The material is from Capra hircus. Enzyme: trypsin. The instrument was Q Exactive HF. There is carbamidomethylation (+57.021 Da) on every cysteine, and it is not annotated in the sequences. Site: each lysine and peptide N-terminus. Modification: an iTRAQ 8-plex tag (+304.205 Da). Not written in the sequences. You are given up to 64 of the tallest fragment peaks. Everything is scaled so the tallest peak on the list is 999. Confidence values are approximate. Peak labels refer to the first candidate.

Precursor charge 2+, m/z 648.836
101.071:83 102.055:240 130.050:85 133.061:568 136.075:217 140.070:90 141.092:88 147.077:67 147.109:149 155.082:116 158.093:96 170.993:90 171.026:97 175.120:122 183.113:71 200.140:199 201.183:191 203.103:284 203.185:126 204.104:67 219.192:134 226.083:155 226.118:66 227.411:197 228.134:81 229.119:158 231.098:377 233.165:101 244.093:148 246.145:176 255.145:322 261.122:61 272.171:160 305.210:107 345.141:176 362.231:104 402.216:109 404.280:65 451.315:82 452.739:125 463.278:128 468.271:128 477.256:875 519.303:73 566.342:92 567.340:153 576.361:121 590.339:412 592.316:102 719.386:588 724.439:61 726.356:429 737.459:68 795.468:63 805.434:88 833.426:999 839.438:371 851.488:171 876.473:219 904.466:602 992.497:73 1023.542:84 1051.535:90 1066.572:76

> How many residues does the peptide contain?
Its length is 9 residues.

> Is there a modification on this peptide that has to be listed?
Nope.

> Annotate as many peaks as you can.
m/z 133.061: y1 +N
m/z 246.145: y2 +L
m/z 362.231: b1 +G
m/z 477.256: b2 +D
m/z 590.339: b3 +L
m/z 719.386: b4 +E
m/z 833.426: b5 +N
m/z 904.466: b6 +A
m/z 1051.535: b7 +F
m/z 228.134: y2-H2O
m/z 229.119: y2-NH3
m/z 805.434: a5
m/z 876.473: a6
m/z 1023.542: a7
m/z 102.055: E immonium
m/z 305.210: cleaved tag

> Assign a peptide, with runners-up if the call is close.
GDLENAFLN (0.99)

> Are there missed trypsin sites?
Count: 0.